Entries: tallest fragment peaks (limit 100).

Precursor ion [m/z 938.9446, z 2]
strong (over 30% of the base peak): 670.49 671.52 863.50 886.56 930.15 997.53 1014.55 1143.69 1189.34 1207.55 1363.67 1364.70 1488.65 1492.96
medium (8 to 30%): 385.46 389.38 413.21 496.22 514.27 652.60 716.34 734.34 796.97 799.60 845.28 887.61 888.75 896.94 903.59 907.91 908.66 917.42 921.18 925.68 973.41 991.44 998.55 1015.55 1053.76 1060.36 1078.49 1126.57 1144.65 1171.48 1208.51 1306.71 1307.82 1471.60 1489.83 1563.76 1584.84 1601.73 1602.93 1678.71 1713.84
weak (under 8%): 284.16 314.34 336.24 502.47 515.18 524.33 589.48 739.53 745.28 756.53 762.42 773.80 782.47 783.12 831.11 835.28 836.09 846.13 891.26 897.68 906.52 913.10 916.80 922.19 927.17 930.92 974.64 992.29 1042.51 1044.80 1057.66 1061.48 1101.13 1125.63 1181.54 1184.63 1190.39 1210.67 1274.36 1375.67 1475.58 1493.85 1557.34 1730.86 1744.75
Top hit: TPDAEGYEQSEPALIEK
Conf.: 99%
PTMs: none
Mass error: +0.4 ppm
Share of listed intensity explained: 71%
Peaks accounted for:
314.34  b_3
389.38  y_3
496.22  b_5-H2O
502.47  y_4
514.27  b_5
515.18  b_5 iso1
670.49  y_6
671.52  y_6 iso1
716.34  b_7-H2O
734.34  b_7
799.60  y_7
863.50  b_8
886.56  y_8
887.61  y_8 iso1
930.15  prec-H2O^2
973.41  b_9-H2O
991.44  b_9
992.29  b_9 iso1
997.53  y_9-NH3
998.55  y_9-NH3 iso1
1014.55  y_9
1015.55  y_9 iso1
1078.49  b_10
1125.63  y_10-H2O
1126.57  y_10-NH3
1143.69  y_10
1144.65  y_10 iso1
1207.55  b_11
1208.51  b_11 iso1
1306.71  y_11
1307.82  y_11 iso1
1363.67  y_12
1364.70  y_12 iso1
1375.67  b_13
1471.60  b_14-NH3
1488.65  b_14
1489.83  b_14 iso1
1492.96  y_13
1493.85  y_13 iso1
1563.76  y_14
1584.84  b_15-NH3
1601.73  b_15
1678.71  y_15
1713.84  b_16-NH3
1730.86  b_16

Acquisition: The study covers Bathymodiolus thermophilus and Bathymodiolus azoricus. Recorded for this sample: material: gill tissue. The proteins were cleaved with trypsin. The fragment scans are low resolution (about ±0.5 m/z).